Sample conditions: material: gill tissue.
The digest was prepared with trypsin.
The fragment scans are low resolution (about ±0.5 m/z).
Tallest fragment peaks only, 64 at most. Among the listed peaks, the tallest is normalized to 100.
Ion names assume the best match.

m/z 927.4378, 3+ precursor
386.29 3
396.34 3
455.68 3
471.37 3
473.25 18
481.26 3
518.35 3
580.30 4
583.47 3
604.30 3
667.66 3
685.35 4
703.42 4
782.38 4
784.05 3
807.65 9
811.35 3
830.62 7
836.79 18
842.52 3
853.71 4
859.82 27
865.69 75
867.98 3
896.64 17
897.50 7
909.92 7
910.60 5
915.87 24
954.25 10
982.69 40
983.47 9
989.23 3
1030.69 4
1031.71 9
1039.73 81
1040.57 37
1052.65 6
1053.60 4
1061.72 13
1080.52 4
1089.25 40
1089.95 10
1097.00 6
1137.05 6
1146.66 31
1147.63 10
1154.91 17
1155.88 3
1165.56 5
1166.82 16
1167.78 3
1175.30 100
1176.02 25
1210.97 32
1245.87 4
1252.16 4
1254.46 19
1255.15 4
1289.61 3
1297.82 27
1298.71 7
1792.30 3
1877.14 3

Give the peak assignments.
473.25 -> y4; 583.47 -> y11++; 604.30 -> b7; 685.35 -> b8-H2O; 703.42 -> b8; 807.65 -> y24+++; 811.35 -> y15++; 836.79 -> y25+++; 867.98 -> y16++; 896.64 -> y17++; 954.25 -> y18++; 982.69 -> y19++; 1039.73 -> y20++; 1061.72 -> b22++; 1089.25 -> y21++; 1097.00 -> b23++; 1146.66 -> y22++; 1154.91 -> b24++; 1165.56 -> y11; 1175.30 -> y23++; 1210.97 -> y24++; 1254.46 -> y25++; 1297.82 -> y26++

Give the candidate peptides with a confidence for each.
SVSSAGDVNGDGLDDLIIGAHQADPDNK (high, 99%)

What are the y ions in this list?
y4, y11, y15, y16, y17, y18, y19, y20, y21, y22, y23, y24, y25 and y26.

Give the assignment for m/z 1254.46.
Peak m/z 1254.46 -> y25++: the last 25 residues (SAGDVNGDGLDDLIIGAHQADPDNK), charge 2+.

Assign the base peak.
m/z 1175.30 is identified as y23++, representing the last 23 residues (GDVNGDGLDDLIIGAHQADPDNK), charge 2+.

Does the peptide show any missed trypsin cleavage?
No, none.